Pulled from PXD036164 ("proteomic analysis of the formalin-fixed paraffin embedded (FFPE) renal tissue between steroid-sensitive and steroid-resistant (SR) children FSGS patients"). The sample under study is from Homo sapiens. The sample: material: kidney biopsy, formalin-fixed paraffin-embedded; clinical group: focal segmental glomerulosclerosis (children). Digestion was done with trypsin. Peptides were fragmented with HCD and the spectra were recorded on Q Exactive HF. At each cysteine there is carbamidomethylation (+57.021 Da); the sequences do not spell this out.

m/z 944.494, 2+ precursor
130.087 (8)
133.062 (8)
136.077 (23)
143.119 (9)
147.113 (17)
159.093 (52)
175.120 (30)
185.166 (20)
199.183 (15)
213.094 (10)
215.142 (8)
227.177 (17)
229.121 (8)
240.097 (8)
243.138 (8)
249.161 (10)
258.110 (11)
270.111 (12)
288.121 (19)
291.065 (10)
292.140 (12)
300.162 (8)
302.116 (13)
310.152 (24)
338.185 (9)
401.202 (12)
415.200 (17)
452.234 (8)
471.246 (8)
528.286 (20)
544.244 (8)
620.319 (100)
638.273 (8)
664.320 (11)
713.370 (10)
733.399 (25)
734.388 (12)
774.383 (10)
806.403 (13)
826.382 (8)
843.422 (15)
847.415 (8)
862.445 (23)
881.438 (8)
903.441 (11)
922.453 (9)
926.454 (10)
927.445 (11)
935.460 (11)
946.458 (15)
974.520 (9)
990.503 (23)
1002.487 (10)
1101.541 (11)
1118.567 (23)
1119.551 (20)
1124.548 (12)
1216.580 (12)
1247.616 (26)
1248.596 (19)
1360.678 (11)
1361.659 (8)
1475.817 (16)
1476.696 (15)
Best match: LLWDLEQQELPANYR [0.99]
Modified residues: none
Elemental formula: C86H130N22O26
Share of listed intensity explained: 51%
Backbone bonds with an ion: 11 of 14
From protein: Ras-interacting protein 1 (RASIP1, Q5U651)
Residues: 940-954
Species: Homo sapiens
Stretches of unproven order: W3-D4, P11-A12
Matched peaks:
| m/z | ion |
|---|---|
| 136.08 | imm. Y |
| 159.09 | imm. W |
| 175.12 | y1 |
| 199.18 | a2 |
| 215.14 | internal LE-CO |
| 227.18 | b2 |
| 229.12 | internal DL |
| 243.14 | internal LE |
| 258.11 | internal EQ |
| 302.12 | internal WD |
| 338.19 | y2 |
| 415.20 | internal LWD |
| 452.23 | y3 |
| 528.29 | b4 |
| 544.24 | internal WDLE |
| 620.32 | y5 |
| 733.40 | y6 |
| 862.45 | y7 |
| 881.44 | b7-NH3 |
| 990.50 | y8 |
| 1101.54 | y9-NH3 |
| 1118.57 | y9 |
| 1247.62 | y10 |
| 1360.68 | y11 |